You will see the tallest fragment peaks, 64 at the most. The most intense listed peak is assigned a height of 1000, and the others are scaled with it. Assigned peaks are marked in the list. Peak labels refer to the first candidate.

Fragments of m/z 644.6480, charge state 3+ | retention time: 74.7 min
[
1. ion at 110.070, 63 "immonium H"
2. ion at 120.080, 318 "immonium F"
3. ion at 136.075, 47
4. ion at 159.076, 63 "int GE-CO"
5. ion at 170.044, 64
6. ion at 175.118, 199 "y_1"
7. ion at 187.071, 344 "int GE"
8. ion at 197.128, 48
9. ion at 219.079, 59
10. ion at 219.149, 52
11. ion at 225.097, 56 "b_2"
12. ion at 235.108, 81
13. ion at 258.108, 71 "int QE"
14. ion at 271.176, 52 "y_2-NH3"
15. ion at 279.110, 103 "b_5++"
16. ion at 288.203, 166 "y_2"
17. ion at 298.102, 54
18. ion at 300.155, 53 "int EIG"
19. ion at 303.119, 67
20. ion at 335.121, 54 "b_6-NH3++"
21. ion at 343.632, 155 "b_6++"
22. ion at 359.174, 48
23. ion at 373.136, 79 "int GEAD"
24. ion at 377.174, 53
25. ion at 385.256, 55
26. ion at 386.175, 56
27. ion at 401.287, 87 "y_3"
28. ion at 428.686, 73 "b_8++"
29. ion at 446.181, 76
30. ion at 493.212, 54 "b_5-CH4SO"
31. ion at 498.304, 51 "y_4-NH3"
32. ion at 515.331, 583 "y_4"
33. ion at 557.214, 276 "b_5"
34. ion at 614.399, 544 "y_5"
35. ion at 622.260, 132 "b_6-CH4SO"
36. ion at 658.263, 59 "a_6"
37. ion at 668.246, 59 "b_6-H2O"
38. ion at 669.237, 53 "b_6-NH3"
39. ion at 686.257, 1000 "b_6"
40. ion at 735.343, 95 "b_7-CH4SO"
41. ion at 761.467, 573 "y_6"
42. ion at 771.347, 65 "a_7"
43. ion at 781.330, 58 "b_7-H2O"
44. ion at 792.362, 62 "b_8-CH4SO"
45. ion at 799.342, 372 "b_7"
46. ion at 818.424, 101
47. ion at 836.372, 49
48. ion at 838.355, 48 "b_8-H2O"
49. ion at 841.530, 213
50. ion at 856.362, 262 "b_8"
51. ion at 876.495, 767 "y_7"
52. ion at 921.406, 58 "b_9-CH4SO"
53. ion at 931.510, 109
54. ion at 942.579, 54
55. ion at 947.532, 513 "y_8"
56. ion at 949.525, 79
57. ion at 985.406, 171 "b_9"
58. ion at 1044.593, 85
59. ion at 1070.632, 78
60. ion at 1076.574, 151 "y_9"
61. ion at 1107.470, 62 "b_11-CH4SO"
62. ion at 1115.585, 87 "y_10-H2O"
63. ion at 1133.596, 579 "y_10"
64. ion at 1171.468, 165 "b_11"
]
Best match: HSM[+15.9949]GQEIGEADFVNIIR (high, 99%)
Formula: C82H130N24O28S
Monoisotopic mass: 1930.9207 Da
Precursor error: +0.8 ppm
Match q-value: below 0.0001
Taxon: Toxoplasma gondii
Observed mass: 1930.922 Da

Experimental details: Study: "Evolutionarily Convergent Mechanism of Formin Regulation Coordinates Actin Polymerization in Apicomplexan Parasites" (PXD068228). organism=Toxoplasma gondii ME49. Experimental condition: strain: ME49; extract: in-gel tryptic digest. The digesting enzyme was trypsin. The instrument used was Orbitrap Eclipse.